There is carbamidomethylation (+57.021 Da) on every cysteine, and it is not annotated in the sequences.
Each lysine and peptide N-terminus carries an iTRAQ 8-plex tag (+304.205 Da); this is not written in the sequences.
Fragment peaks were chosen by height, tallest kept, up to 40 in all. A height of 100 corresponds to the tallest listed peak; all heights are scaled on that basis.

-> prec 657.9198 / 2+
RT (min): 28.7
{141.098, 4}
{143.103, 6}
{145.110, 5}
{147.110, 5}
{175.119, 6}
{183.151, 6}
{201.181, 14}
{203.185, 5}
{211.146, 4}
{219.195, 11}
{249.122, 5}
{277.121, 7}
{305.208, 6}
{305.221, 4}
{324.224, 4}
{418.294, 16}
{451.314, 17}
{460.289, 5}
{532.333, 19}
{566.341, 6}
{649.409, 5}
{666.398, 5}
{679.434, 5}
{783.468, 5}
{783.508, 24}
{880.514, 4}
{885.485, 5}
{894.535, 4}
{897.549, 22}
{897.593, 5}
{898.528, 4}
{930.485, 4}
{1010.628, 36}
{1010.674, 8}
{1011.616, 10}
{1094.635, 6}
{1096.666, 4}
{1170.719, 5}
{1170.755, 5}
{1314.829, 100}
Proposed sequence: LNPLLLTAR, probability 99%
Mods: only the fixed ones; Elemental formula: C53[13C]7H107N16[15N]O15; Precursor error: -6.6 ppm; Matched intensity: 24%; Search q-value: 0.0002; Observed mass: 1313.825 Da; Residues whose order the peaks leave open: P3-L5, L6-A8
Peak assignments: 175.119 y1, 418.294 b1, 460.289 y4, 532.333 b2, 649.409 precursor-NH3²⁺, 783.508 y7, 880.514 y8-NH3, 897.549 y8

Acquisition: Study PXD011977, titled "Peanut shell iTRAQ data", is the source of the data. The sample was sourced from Arachis hypogaea. Digestion enzyme: trypsin. Instrument used: TripleTOF 5600.